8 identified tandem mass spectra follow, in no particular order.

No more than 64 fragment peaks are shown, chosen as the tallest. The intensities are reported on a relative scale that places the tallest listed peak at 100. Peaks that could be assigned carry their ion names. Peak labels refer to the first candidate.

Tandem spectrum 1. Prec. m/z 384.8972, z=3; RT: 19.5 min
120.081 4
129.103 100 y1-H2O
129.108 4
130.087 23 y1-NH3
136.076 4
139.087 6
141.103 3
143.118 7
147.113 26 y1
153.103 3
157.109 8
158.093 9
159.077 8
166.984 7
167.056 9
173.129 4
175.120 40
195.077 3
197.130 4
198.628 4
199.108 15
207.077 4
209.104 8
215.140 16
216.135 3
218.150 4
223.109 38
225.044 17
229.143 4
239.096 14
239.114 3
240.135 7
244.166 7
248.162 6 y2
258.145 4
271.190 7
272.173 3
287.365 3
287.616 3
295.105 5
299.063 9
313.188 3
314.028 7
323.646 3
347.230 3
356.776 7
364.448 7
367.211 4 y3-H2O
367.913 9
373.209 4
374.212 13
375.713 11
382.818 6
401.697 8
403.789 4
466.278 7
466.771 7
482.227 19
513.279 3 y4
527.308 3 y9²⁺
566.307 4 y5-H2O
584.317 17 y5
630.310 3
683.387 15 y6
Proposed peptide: VKEIVAQHTK (99%)
Chemical formula: C51H89N15O15 | Cleavages seen: 6 of 9 | Residues the ladder does not order: K2-I4, Q7-H8

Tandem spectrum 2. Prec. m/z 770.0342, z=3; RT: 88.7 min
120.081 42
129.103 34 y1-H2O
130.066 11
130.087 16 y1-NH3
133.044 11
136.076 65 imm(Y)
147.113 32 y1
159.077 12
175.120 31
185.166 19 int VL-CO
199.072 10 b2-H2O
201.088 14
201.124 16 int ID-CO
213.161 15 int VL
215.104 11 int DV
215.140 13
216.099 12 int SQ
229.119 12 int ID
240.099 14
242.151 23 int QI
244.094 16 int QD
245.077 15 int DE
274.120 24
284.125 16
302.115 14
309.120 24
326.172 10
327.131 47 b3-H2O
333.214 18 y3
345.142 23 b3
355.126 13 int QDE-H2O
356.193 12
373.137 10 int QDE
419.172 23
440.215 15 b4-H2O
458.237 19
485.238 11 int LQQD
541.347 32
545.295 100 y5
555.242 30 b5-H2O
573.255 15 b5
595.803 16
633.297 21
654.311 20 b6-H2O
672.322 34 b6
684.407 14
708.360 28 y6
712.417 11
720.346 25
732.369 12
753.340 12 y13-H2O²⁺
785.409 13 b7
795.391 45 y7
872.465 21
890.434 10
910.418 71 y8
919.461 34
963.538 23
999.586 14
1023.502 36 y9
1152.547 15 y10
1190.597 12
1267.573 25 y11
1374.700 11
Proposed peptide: ESQIDVLQQDELDSYPDSVK (99%)
Chemical formula: C98H154N24O40 | Cleavages seen: 13 of 19 | Residues the ladder does not order: E1-Q3, I4-D5, P16-D17, S18-V19

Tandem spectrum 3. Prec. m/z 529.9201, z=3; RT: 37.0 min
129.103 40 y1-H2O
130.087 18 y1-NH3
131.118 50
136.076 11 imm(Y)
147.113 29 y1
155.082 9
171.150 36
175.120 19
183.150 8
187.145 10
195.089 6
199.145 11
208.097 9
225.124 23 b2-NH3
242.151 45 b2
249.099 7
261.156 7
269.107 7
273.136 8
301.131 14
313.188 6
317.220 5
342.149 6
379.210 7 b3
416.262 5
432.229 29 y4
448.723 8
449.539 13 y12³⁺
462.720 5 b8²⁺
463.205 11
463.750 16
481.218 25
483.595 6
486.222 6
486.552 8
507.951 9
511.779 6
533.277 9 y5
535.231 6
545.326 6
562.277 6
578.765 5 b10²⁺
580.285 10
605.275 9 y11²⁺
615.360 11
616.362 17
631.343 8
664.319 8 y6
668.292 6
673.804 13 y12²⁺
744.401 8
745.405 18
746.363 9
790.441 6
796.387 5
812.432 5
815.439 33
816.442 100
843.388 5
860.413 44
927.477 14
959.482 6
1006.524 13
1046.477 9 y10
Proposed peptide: LQHYTSGHMTPGMK (99%)
Chemical formula: C68H106N20O20S2 | Cleavages seen: 7 of 13 | Residues the ladder does not order: L1-Q2, T5-H8, P11-M13

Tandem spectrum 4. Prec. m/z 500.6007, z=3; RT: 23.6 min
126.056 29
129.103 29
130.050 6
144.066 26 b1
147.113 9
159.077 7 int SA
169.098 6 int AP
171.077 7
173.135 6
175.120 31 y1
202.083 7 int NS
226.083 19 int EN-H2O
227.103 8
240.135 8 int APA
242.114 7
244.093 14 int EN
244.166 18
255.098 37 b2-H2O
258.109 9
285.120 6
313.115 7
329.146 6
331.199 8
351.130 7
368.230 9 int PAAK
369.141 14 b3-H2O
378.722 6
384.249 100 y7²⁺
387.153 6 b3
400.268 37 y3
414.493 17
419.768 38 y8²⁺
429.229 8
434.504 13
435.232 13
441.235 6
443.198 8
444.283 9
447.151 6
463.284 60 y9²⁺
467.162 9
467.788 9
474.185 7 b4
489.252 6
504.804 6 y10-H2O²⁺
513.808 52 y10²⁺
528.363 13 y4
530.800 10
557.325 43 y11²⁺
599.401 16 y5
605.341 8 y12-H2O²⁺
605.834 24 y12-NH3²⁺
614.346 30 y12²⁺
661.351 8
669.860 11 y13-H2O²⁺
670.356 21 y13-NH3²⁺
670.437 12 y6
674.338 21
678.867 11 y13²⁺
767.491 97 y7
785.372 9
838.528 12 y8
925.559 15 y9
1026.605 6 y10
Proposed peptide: [+42.0106]-TENSTSAPAAKPKR (99%)
Chemical formula: C62H106N20O23 | Cleavages seen: 12 of 13 | Residues the ladder does not order: P12-K13

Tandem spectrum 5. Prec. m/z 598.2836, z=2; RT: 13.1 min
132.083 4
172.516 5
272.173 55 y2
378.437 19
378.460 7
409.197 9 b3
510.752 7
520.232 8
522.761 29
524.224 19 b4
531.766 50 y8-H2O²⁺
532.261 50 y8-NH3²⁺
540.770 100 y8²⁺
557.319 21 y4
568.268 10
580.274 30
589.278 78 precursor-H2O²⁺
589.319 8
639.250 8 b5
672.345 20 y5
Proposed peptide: DHRDDREPR (98%)
Chemical formula: C46H74N20O18 | Cleavages seen: 5 of 8 | Residues the ladder does not order: H2-R3, R6-E7, P8-R9

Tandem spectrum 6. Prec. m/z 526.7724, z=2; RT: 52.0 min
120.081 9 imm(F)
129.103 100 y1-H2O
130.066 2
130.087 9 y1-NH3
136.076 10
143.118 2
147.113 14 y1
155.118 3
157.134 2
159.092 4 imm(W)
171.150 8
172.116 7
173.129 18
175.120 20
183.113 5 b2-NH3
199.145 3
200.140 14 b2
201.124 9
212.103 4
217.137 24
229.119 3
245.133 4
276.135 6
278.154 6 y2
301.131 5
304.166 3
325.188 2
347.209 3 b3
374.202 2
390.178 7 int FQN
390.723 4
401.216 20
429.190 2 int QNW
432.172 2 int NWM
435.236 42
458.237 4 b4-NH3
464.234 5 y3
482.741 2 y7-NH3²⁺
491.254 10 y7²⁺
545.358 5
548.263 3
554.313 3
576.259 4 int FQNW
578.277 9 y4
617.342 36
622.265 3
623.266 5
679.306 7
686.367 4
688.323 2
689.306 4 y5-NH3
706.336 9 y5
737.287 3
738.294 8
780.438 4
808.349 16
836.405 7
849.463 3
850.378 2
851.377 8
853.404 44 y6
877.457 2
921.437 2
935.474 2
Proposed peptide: AKFQNWMK (99%)
Chemical formula: C49H73N13O11S | Cleavages seen: 7 of 7 | Residues the ladder does not order: none

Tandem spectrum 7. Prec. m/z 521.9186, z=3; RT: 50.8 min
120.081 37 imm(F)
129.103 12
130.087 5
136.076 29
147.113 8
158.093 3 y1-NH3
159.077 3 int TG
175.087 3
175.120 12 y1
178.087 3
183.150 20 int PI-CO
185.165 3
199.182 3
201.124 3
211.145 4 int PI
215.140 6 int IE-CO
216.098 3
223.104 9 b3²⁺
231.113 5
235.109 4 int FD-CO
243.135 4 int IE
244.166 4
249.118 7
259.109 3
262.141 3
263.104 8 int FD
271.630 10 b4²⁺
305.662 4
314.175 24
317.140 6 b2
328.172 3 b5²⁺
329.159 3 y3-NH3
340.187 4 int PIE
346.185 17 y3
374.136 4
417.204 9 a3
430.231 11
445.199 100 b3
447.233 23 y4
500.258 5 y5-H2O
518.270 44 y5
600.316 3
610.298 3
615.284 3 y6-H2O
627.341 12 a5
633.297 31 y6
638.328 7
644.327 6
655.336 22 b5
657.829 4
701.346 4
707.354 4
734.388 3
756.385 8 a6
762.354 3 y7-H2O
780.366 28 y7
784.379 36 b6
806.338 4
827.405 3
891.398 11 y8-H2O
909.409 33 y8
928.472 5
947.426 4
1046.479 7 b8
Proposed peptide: RC[+57.0215]QPIEFDATGNR (99%)
Chemical formula: C64H102N22O22S | Cleavages seen: 10 of 12 | Residues the ladder does not order: R1-C2, G11-N12

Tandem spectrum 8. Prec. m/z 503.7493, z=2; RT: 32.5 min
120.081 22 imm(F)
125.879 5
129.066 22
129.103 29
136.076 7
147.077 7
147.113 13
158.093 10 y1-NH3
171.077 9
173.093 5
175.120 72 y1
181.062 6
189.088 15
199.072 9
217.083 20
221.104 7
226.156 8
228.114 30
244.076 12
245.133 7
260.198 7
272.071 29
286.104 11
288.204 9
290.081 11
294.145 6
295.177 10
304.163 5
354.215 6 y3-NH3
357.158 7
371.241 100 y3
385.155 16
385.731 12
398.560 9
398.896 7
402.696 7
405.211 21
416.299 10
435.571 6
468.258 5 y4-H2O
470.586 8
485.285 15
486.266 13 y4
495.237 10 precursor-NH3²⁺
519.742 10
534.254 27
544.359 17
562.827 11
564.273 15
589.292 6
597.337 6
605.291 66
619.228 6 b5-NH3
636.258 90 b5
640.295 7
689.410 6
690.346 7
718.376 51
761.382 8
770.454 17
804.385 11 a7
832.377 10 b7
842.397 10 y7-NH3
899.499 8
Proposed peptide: FGC[+57.0215]RDPVR (90%)
Chemical formula: C42H67N15O12S | Cleavages seen: 3 of 7 | Residues the ladder does not order: F1-R4, P6-V7

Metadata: The sample was obtained from Homo sapiens. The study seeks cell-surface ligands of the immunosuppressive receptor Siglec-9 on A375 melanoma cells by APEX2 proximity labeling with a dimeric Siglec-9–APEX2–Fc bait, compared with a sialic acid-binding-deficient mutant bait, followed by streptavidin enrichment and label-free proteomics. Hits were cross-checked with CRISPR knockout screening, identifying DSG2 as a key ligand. Sample details: strain: A375 melanoma cell line; material: cells; extract: streptavidin enrichment of biotinylated proteins. The peptides result from digestion with trypsin. Peptides were fragmented with HCD and the spectra were recorded on Q Exactive.